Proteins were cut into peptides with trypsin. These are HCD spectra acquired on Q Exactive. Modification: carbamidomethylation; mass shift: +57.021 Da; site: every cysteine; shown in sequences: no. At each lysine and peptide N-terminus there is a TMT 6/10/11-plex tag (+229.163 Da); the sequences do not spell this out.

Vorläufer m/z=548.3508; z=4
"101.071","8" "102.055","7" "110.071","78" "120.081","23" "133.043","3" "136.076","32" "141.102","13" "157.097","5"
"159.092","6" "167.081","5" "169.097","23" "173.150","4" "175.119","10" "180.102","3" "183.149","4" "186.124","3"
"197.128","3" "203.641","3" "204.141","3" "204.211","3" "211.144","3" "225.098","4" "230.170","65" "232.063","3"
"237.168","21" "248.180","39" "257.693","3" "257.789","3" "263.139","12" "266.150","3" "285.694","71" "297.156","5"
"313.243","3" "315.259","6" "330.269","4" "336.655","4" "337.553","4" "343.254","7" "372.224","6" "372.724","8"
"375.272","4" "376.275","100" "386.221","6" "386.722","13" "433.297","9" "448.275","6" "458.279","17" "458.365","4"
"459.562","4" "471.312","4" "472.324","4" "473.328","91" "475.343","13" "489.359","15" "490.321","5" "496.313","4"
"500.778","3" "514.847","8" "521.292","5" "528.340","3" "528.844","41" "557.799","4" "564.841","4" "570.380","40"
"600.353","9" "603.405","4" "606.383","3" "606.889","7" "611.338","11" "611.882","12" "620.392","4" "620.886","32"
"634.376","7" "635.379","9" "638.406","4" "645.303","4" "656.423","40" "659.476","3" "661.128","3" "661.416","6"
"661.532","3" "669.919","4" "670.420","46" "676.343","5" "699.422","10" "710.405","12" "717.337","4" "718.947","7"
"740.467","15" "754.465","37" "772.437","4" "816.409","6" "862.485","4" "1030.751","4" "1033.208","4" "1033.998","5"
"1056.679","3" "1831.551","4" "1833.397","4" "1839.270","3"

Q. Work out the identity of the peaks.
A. y1 (376.28) | y2 (473.33) | y2++ (237.17) | y3 (570.38) | y3++ (285.69) | b1 (343.25) | b2 (458.28) | b4 (699.42) | b5 (1056.68) | b5++ (528.84) | b7++ (620.89) | b8++ (670.42) | b9++ (718.95) | b10++ (754.47) | b7-H2O++ (611.88) | b8-H2O++ (661.42) | a1 (315.26) | internal PA-CO (141.10) | internal PA (169.10) | internal IP-CO (183.15) | internal VP (197.13) | internal IP (211.14) | imm Q (101.07) | tag ion (230.17)

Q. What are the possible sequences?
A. LDLQKPSVPAIPPK, 0.99

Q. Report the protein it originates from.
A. SH3 domain-containing kinase-binding protein 1 (Sh3kbp1, Q8R550), residues 432 to 445.

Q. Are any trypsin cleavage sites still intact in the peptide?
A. No.